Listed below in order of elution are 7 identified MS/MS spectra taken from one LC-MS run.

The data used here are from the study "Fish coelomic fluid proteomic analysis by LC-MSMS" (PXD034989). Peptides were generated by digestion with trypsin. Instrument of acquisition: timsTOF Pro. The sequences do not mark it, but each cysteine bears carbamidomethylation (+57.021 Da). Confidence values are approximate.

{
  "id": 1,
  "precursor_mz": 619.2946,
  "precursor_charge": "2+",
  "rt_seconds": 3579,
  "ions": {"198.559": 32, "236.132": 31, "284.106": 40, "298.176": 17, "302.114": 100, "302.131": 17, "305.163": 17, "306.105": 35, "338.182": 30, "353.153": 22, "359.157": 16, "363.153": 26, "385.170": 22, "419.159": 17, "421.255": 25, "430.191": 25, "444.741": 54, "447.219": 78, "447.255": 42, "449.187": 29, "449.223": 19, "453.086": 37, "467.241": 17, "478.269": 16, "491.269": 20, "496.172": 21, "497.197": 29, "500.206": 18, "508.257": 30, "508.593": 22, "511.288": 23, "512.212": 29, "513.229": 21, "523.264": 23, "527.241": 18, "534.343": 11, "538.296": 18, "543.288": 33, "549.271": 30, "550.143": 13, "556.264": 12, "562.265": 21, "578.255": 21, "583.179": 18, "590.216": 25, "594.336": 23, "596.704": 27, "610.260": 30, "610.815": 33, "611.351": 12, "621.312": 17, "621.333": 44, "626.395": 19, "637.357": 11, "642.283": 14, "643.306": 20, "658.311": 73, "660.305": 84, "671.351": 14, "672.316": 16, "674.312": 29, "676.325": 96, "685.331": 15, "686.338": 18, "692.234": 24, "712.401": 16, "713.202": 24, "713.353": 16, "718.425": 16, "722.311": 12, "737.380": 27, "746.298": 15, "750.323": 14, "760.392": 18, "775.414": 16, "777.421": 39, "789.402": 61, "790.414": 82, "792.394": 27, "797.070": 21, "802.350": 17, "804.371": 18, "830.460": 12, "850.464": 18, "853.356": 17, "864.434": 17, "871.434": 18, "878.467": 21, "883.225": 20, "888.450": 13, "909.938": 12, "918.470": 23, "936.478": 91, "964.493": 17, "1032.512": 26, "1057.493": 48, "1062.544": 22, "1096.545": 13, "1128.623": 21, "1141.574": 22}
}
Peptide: DWFLQTANDK
Est. probability: 0.90
Chemical formula: C56H80N14O18 | Backbone bonds with an ion: 4 of 9 | Source protein: Glucose-6-phosphate isomerase (gpia, A0A8D0AAB8) | Location: 265-274
Fragment ions: b2-H2O+ at 284.106 | b2+ at 302.114 | y3-NH3+ at 359.157 | y4-NH3+ at 430.191 | y4+ at 447.219 | b4+ at 562.265 | y6-H2O+ at 658.311 | b5-H2O+ at 672.316 | y6+ at 676.325 | y7+ at 789.402 | y8-H2O+ at 918.470 | y8+ at 936.478

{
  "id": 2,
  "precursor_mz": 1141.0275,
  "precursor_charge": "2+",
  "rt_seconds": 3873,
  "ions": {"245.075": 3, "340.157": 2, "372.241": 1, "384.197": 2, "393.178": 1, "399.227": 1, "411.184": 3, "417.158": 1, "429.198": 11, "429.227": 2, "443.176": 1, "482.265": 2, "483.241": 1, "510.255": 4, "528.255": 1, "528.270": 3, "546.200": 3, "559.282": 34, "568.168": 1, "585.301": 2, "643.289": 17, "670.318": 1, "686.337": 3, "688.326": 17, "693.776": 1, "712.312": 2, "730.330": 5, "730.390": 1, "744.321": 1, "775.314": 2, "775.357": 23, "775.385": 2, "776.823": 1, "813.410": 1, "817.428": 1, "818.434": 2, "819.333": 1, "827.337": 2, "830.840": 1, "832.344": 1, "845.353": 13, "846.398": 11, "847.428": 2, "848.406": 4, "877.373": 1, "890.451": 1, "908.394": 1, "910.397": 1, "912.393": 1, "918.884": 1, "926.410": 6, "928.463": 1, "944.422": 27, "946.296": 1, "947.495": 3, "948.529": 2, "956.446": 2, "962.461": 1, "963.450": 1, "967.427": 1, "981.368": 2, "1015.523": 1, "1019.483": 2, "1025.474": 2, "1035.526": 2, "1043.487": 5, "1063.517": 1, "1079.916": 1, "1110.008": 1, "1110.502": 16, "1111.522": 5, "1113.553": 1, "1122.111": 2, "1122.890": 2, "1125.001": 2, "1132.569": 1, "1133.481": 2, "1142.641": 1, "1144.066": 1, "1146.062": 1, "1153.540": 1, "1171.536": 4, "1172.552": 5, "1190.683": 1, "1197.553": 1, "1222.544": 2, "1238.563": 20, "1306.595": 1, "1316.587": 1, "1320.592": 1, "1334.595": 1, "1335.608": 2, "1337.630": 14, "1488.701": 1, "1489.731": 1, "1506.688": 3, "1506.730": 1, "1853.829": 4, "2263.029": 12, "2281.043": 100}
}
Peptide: EDLAVDSDVVQYTASEPDTAR
Est. probability: 0.99
Chemical formula: C95H149N25O40 | Backbone bonds with an ion: 15 of 20 | Source protein: Cadherin domain-containing protein (A0A8C9ZDM0) | Location: 373-393
Fragment ions: b2+ at 245.075 | b3-H2O+ at 340.157 | int(QYT) at 393.178 | b4-H2O+ at 411.184 | int(VDSD) at 417.158 | b4+ at 429.198 | int(EPDT) at 443.176 | b5-H2O+ at 510.255 | b5+ at 528.270 | y5+ at 559.282 | b6+ at 643.289 | y6-H2O+ at 670.318 | y6+ at 688.326 | b7-H2O+ at 712.312 | b7+ at 730.330 | y7+ at 775.357 | b8-H2O+ at 827.337 | b8+ at 845.353 | y8+ at 846.398 | b9-H2O+ at 926.410 | b9+ at 944.422 | y18++ at 962.461 | b10-H2O+ at 1025.474 | b10+ at 1043.487 | y10+ at 1110.502 | b11-H2O+ at 1153.540 | b11+ at 1171.536 | y11+ at 1238.563 | b12-H2O+ at 1316.587 | y12-NH3+ at 1320.592 | b12+ at 1334.595 | y12+ at 1337.630 | b14-H2O+ at 1488.701 | b14+ at 1506.688 | precursor+ at 2281.043

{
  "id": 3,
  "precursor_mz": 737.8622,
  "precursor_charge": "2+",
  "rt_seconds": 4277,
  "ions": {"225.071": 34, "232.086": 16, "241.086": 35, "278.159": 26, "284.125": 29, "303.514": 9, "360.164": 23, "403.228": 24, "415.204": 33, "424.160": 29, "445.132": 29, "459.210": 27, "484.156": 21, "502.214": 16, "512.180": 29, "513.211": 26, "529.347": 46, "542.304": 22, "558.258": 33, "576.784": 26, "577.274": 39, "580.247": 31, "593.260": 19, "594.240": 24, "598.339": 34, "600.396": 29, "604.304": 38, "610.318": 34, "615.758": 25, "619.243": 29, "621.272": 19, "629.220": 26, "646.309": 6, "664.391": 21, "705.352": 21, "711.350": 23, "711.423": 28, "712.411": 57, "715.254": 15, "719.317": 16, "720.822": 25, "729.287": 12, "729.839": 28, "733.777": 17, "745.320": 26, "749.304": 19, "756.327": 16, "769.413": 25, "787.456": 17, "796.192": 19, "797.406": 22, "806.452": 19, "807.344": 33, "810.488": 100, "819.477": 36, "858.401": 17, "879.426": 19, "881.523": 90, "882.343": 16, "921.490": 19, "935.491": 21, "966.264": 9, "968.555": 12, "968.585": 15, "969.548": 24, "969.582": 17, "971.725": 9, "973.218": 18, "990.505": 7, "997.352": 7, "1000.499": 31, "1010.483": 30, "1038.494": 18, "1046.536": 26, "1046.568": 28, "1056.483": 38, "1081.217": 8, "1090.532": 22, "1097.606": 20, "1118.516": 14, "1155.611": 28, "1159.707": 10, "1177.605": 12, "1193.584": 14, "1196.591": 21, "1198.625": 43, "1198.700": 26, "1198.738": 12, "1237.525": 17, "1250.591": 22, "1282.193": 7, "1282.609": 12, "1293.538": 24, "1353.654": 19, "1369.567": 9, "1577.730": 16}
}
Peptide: EM[Oxidation]TESAVLLFYR
Est. probability: 0.90
Chemical formula: C66H103N15O21S | Backbone bonds with an ion: 7 of 11 | Source protein: Intelectin 1 (LOC116040417, A0A8C9ZZQ2) | Location: 345-356
Fragment ions: y4+ at 598.339 | y5+ at 711.423 | y6+ at 810.488 | y7+ at 881.523 | y8+ at 968.555 | y9+ at 1097.606 | y10+ at 1198.625 | b11-H2O+ at 1282.609

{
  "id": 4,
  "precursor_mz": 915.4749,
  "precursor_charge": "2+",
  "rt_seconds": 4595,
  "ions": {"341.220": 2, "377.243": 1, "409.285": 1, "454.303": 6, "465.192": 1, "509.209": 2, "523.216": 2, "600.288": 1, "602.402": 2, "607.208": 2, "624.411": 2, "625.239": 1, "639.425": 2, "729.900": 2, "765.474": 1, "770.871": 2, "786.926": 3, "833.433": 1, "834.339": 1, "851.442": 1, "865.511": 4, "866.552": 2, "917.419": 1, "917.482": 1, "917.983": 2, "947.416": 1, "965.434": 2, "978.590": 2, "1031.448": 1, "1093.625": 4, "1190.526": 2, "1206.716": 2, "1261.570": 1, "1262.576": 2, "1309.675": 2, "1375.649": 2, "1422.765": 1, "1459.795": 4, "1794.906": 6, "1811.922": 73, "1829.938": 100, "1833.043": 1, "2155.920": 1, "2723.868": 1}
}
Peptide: QENHDIDITYLILSR
Est. probability: 0.90
Chemical formula: C80H128N22O27 | Backbone bonds with an ion: 8 of 14
Fragment ions: b4+ at 509.209 | b5-NH3+ at 607.208 | y12++ at 729.900 | y13++ at 786.926 | b7-H2O+ at 834.339 | y14++ at 851.442 | y7+ at 865.511 | b8-H2O+ at 947.416 | b8+ at 965.434 | y8+ at 978.590 | y9+ at 1093.625 | y10+ at 1206.716 | precursor+ at 1829.938

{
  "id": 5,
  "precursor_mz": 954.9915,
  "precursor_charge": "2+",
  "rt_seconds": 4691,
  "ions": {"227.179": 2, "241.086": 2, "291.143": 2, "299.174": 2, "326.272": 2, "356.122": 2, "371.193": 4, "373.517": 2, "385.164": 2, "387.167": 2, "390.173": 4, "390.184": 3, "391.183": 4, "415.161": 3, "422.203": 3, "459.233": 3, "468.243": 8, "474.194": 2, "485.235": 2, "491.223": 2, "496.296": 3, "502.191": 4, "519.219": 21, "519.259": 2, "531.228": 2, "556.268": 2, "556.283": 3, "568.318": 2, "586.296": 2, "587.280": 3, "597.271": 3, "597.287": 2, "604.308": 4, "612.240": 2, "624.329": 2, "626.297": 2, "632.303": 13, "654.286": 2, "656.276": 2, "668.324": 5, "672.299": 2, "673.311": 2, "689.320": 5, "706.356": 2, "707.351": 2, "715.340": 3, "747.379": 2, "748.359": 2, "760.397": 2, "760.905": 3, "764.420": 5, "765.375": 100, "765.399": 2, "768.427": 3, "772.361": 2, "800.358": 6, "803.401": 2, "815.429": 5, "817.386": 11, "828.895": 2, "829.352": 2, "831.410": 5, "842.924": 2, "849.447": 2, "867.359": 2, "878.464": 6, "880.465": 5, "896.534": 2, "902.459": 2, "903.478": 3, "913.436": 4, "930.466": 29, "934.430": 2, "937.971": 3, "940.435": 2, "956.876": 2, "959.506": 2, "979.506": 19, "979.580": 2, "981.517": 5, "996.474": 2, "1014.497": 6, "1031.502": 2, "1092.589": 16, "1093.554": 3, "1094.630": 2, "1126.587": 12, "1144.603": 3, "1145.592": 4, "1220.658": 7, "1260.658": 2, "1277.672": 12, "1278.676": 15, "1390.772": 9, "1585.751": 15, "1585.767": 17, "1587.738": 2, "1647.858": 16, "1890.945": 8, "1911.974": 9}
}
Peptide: NFQELGQITIPAESFSK
Est. probability: 0.99
Chemical formula: C86H133N21O28 | Backbone bonds with an ion: 12 of 16 | Source protein: Complement C3-like (LOC116042833, A0A8C9X1I5) | Location: 83-99
Fragment ions: int(QEL) at 371.193 | b3+ at 390.173 | y4+ at 468.243 | a4+ at 491.223 | b4-NH3+ at 502.191 | b4+ at 519.219 | y5+ at 597.287 | a5+ at 604.308 | b5+ at 632.303 | y6+ at 668.324 | b6-NH3+ at 672.299 | b6+ at 689.320 | y7-NH3+ at 748.359 | y14++ at 760.397 | y14++ M+1 at 760.905 | y7+ at 765.375 | b7-NH3+ at 800.358 | y15-H2O++ at 815.429 | b7+ at 817.386 | y8+ at 878.464 | b8-NH3+ at 913.436 | b8+ at 930.466 | y9+ at 979.506 | b9-NH3+ at 1014.497 | b9+ at 1031.502 | y10+ at 1092.589 | b10-H2O+ at 1126.587 | b10+ at 1144.603 | y11+ at 1220.658 | y12-NH3+ at 1260.658 | y12+ at 1277.672 | y12+ M+1 at 1278.676 | y13+ at 1390.772 | y15+ at 1647.858

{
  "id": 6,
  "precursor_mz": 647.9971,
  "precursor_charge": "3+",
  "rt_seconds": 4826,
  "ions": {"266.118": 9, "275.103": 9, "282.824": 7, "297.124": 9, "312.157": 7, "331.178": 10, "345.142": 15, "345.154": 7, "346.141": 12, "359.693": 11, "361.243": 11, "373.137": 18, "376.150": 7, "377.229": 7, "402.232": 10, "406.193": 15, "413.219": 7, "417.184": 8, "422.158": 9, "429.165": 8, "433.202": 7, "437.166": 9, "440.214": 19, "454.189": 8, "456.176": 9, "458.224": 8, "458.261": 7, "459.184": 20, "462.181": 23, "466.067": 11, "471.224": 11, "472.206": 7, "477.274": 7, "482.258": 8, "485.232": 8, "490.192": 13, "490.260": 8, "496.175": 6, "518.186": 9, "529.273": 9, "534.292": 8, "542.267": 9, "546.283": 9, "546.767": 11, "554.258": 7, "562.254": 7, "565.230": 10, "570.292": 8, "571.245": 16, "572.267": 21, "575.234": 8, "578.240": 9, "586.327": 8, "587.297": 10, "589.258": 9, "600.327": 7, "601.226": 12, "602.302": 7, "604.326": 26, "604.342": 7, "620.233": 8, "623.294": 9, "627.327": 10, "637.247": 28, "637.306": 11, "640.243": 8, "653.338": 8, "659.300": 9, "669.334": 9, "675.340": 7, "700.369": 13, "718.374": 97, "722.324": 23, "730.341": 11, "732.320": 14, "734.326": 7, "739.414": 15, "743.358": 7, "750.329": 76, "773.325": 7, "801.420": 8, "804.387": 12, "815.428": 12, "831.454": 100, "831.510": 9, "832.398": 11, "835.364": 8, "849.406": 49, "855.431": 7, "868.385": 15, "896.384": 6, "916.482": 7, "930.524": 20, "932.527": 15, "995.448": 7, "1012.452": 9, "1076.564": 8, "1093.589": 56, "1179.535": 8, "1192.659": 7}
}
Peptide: TGGEYELVYVLNQDTIK
Est. probability: 0.99
Chemical formula: C87H136N20O30 | Backbone bonds with an ion: 9 of 16 | Source protein: Complement component C9 (c9, A0A8C9X220) | Location: 379-395
Fragment ions: b4+ at 345.142 | y6++ at 359.693 | y3+ at 361.243 | int(EYE) at 422.158 | int(QDTI) at 458.224 | y4-H2O+ at 458.261 | int(NQDT) at 459.184 | b5-H2O+ at 490.192 | y5-H2O+ at 586.327 | y5-NH3+ at 587.297 | y5+ at 604.326 | b6+ at 637.247 | y6-H2O+ at 700.369 | y6+ at 718.374 | b7-H2O+ at 732.320 | b7+ at 750.329 | y7+ at 831.454 | b8+ at 849.406 | y14-NH3++ at 855.431 | y8+ at 930.524 | b9+ at 1012.452 | y9-NH3+ at 1076.564 | y9+ at 1093.589 | y10+ at 1192.659

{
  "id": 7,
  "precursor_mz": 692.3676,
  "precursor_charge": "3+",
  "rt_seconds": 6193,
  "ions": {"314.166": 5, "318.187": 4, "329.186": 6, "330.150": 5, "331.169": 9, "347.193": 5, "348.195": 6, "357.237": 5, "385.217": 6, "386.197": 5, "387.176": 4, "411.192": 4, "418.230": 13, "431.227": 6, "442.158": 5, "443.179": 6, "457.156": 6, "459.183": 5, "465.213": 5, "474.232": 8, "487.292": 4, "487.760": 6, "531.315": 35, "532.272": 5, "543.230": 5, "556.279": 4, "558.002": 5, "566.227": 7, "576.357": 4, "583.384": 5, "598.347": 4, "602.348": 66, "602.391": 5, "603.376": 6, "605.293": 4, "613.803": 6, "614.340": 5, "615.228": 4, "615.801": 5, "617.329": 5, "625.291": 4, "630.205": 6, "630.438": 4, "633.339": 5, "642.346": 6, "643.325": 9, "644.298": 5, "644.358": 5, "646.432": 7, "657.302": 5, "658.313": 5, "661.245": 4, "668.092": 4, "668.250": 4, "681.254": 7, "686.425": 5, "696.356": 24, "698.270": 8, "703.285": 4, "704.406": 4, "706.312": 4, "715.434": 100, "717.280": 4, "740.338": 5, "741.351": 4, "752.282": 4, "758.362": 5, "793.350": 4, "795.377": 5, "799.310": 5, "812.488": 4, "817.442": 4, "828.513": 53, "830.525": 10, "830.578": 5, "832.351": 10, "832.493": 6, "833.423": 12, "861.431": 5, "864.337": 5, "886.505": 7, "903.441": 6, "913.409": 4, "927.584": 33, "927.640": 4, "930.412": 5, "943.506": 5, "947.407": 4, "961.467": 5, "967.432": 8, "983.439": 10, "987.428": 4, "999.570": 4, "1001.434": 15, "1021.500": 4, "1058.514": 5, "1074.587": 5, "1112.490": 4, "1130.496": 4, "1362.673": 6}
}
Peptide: GDDPETTLTAFVLIALAEAK
Est. probability: 0.99
Chemical formula: C93H151N21O32 | Backbone bonds with an ion: 10 of 19 | Source protein: Complement component c3b, tandem duplicate 2 (LOC116065646, A0A8C9XMR8) | Location: 1251-1270
Fragment ions: y3-H2O+ at 329.186 | y3+ at 347.193 | y4+ at 418.230 | int(DPET) at 443.179 | int(DDPE) at 457.156 | y5+ at 531.315 | y6+ at 602.348 | b6+ at 615.228 | b7-H2O+ at 698.270 | y7+ at 715.434 | y8+ at 828.513 | y9+ at 927.584 | b9+ at 930.412 | y18-NH3++ at 943.506 | b10-H2O+ at 983.439 | b10+ at 1001.434 | b11-H2O+ at 1130.496